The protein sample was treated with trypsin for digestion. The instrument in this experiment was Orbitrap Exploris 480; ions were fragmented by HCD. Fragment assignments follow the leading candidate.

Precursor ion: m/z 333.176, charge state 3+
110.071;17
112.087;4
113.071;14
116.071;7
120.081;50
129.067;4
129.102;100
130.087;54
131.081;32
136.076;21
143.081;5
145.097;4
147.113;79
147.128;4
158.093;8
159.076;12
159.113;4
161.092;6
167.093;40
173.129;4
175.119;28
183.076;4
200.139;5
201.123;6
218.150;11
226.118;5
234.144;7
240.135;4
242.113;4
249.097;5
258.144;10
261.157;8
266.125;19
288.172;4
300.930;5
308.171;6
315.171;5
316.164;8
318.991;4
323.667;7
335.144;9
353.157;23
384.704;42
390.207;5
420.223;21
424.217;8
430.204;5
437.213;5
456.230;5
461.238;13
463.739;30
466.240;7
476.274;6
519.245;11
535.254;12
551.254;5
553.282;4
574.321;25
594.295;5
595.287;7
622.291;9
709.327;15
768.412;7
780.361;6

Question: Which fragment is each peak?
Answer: H immonium (110.071), internal GA (129.067), y1-18 (129.102), y1-17 (130.087), a2 (131.081), y1 (147.113), b2 (159.076), y2-18 (200.139), y2-17 (201.123), y2 (218.150), y3-17 (258.144), internal AH(+57.02) (266.125), internal H(+57.02)L (308.171), y4-17 (315.171), internal SAH(+57.02) (353.157), y7^2+ (384.704), y8^2+ (420.223), internal H(+57.02)LE (437.213), y5 (461.238), y9^2+ (463.739), internal SAH(+57.02)L (466.240), y6 (574.321), y7 (768.412), b8 (780.361)

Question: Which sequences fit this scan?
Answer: {"ASAH(+57.02)LEGGAK": "90%"}

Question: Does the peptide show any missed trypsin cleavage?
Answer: No missed sites.

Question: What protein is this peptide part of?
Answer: Glyceraldehyde-3-phosphate dehydrogenase (BmGAPDH, Q1EPM0), residues 105 to 114 (shared; other genes: 2).

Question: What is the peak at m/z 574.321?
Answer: The ion y6 accounts for m/z 574.321: the last 6 residues (LEGGAK), charge 1+.